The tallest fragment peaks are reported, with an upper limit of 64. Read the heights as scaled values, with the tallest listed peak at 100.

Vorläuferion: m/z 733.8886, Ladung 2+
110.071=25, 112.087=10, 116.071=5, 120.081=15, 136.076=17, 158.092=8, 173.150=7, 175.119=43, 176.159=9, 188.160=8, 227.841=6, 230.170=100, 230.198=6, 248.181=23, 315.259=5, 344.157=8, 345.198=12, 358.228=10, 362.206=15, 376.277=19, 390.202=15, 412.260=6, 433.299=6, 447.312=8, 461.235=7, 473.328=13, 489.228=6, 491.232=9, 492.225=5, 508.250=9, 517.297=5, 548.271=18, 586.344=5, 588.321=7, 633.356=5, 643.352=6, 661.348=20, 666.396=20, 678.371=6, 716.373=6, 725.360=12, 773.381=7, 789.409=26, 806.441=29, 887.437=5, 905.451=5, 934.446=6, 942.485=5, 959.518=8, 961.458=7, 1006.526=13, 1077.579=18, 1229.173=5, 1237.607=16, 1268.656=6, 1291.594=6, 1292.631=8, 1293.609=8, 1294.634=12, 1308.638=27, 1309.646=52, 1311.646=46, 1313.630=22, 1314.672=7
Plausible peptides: {"[TMT6plex]-C[Carbamidomethyl]ASLQK[Acetyl]FGER": "possible, 45%", "[TMT6plex]-C[Carbamidomethyl]ASIQK[Acetyl]FGER": "possible, 45%"}
Measured neutral mass: 1465.763 Da
Assigned peaks, taking the likeliest candidate: imm(R-NH3) at 112.087 | imm(F) at 120.081 | y1-NH3 at 158.092 | y1 at 175.119 | intact tag at 230.170 | y3-NH3 at 344.157 | a1 at 362.206 | b1 at 390.202 | b2 at 461.235 | y4-NH3 at 491.232 | y4 at 508.250 | b3 at 548.271 | a4 at 633.356 | b4-H2O at 643.352 | b4 at 661.348 | precursor-NH3(2+) at 725.360 | b5 at 789.409 | b6-NH3 at 942.485 | b6 at 959.518 | y8 at 1006.526 | y9 at 1077.579 | b9 at 1292.631

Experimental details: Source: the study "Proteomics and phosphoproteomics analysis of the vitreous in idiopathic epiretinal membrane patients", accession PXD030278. The sample was prepared from Homo sapiens. Conditions of this sample: material: vitreous humor. Digestion: trypsin. The instrument was Orbitrap Exploris 480, and the fragmentation method was HCD.